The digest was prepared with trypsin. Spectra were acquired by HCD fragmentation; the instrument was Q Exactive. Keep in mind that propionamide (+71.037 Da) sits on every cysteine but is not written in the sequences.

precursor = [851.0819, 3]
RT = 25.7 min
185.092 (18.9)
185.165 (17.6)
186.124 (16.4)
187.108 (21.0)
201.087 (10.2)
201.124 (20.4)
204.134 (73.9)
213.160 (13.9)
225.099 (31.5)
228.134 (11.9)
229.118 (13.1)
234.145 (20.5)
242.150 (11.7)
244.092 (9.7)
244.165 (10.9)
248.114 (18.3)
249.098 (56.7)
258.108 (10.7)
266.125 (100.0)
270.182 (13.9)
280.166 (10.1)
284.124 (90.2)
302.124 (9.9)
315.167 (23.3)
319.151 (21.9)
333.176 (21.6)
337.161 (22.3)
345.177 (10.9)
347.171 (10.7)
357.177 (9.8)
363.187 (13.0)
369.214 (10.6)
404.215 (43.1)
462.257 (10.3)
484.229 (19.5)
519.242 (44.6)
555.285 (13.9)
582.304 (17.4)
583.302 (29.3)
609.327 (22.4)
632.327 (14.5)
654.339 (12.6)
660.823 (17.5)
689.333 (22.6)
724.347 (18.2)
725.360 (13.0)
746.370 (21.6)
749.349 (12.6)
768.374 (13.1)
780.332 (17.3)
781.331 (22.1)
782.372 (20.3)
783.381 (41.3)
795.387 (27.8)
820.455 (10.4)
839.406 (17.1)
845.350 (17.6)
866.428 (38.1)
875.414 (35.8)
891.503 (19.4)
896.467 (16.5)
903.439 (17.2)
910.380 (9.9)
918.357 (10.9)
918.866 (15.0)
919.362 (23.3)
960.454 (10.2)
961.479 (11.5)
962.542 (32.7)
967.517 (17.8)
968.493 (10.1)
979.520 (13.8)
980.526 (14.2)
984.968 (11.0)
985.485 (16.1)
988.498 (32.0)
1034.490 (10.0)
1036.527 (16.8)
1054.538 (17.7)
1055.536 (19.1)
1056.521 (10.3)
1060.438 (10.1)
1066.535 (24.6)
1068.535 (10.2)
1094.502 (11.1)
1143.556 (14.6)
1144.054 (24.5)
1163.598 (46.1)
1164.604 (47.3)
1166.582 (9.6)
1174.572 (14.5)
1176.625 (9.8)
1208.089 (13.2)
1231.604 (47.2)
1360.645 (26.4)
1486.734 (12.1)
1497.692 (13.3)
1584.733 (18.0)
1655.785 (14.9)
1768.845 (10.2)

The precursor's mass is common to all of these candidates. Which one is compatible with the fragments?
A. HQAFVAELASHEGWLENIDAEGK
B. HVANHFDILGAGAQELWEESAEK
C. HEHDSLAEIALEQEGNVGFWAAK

Best fit: A

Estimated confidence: 99%
Assigned peaks:
186.124 y2-H2O
187.108 y2-NH3
201.087 AE internal
201.124 ID-CO internal
204.134 y2
225.099 SH internal
228.134 NI internal
229.118 ID internal
244.092 EN internal
248.114 b2-H2O
249.098 b2-NH3
258.108 AEG internal
266.125 b2
315.167 y3-H2O
319.151 b3-H2O
333.176 y3
337.161 b3
347.171 QAF internal
357.177 LEN internal
404.215 y4
484.229 b4
519.242 y5
583.302 b5
632.327 y6
654.339 b6
660.823 b12 2+
689.333 b13 2+
746.370 y7
749.349 y13 2+
782.372 b14 2+
783.381 b7
875.414 y8
896.467 b8
903.439 b16 2+
960.454 b17 2+
967.517 b9
984.968 y18 2+
988.498 y9
1034.490 y19 2+
1036.527 b10-H2O
1054.538 b10
1055.536 b10 isotope
1143.556 y21 2+
1144.054 y21 2+ isotope
1174.572 y10
1231.604 y11
1360.645 y12
1497.692 y13
1584.733 y14
1655.785 y15
1768.845 y16